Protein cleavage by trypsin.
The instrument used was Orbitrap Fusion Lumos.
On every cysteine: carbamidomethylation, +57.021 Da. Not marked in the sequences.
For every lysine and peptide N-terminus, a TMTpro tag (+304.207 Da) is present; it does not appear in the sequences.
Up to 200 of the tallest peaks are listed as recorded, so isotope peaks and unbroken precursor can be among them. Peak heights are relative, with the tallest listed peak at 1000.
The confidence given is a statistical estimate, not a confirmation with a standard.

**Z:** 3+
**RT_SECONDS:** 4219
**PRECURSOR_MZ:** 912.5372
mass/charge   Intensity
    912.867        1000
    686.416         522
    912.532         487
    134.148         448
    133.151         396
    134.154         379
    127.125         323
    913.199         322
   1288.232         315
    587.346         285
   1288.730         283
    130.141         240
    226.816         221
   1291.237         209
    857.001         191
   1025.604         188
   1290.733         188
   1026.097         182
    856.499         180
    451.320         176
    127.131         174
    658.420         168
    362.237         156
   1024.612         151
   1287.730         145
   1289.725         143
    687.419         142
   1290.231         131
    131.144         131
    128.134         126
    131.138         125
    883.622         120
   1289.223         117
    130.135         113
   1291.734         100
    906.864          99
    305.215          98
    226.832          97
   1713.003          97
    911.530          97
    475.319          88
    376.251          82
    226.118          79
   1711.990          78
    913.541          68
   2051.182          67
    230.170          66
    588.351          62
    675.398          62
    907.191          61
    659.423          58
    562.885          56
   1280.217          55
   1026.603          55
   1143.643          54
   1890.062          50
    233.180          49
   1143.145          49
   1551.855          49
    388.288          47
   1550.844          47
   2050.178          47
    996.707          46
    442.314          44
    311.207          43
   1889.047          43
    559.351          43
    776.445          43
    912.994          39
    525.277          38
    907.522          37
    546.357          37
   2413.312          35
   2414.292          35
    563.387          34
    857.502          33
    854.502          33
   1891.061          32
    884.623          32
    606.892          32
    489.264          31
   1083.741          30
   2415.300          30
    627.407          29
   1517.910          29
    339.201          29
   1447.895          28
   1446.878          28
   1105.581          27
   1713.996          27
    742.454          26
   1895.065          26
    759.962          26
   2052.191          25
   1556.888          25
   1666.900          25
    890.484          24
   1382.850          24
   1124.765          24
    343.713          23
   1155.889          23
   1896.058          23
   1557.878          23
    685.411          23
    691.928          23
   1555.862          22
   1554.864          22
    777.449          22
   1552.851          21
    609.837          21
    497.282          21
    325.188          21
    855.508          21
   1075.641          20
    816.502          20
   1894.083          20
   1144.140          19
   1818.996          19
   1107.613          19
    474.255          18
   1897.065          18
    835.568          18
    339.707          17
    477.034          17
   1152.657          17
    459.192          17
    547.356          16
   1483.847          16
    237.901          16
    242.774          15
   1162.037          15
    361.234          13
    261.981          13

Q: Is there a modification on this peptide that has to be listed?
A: Negative.

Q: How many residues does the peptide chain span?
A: It contains 17 residues.

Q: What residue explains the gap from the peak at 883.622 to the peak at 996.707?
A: The two peaks differ by 113.085; this matches leucine or isoleucine (L/I), residue mass 113.084.

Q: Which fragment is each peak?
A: 451.320 y1 +K, 883.622 y2 +K, 442.314 y2 2+, 996.707 y3 +L, 1124.765 y4 +Q, 562.885 y4 2+, 627.407 y5 2+ +E, 1382.850 y6 +E, 691.928 y6 2+, 742.454 y7 2+ +T, 1711.990 y9 +PM, 856.499 y9 2+, 2050.178 y13, 1025.604 y13 2+, 362.237 b1 +G, 587.346 b3 +PQ, 686.416 b4 +V, 854.502 b6 +PA, 1024.612 b8 +GL, 1143.145 b16 2+, 559.351 a3, 658.420 a4, 906.864 precursor-NH3 3+, 912.532 precursor 3+, 226.118 internal PQ, 325.188 internal PQV, 339.201 internal PAGL, 459.192 internal PMTE, 305.215 intact tag, 127.125 tag reporter, 127.131 tag reporter, 128.134 tag reporter, 130.135 tag reporter, 130.141 tag reporter, 131.138 tag reporter, 131.144 tag reporter, 133.151 tag reporter, 134.148 tag reporter, 134.154 tag reporter, 563.387 y4 2+ M+1, 588.351 b3 M+1, 659.423 a4 M+1, 687.419 b4 M+1, 855.508 b6 M+1, 857.001 y9 2+ M+1, 857.502 y9 2+ M+2, 884.623 y2 M+1, 907.191 precursor-NH3 3+ M+1, 907.522 precursor-NH3 3+ M+2, 912.867 precursor 3+ M+1, 913.199 precursor 3+ M+2, 913.541 precursor 3+ M+3, 1026.097 y13 2+ M+1, 1026.603 y13 2+ M+2, 1143.643 b16 2+ M+1, 1144.140 b16 2+ M+2, 1713.003 y9 M+1, 1713.996 y9 M+2, 2051.182 y13 M+1, 2052.191 y13 M+2

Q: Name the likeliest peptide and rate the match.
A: GPQVPAGLPMTEEQLKK
Assignment confidence: firm, 99%